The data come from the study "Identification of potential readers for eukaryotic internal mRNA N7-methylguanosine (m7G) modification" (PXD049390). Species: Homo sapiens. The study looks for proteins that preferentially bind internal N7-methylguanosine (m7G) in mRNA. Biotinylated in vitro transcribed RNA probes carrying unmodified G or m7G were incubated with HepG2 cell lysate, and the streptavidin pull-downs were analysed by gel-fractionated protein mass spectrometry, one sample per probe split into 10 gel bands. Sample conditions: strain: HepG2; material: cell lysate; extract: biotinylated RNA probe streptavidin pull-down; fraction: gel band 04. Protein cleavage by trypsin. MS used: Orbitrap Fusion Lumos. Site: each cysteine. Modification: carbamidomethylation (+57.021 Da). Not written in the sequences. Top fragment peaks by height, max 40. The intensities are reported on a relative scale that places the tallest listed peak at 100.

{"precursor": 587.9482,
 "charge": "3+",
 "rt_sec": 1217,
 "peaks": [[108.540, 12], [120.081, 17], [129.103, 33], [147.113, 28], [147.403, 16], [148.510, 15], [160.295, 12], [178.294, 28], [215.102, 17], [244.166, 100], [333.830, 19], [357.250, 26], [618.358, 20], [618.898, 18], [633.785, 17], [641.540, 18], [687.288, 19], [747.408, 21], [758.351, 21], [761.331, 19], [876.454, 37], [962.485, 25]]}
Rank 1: DNDKVDAQEENFLPK - very high, 99%
Calculated mass: 1760.8217 Da; Matched intensity: 59%; Cleavages seen: 7 of 14; Protein: Extracellular sulfatase Sulf-2 (SULF2, Q8IWU5); Residues: 424-438; Protein's organism: Homo sapiens; Observed mass: 1760.823 Da; Residues whose order the peaks leave open: D1-D6, A7-Q8, N11-F12
Marked peaks: 147.11 y1; 244.17 y2; 357.25 y3; 618.36 y5; 747.41 y6; 876.45 y7; 687.29 b6; 129.10 y1-H2O; 215.10 int(VD); 120.08 imm(F)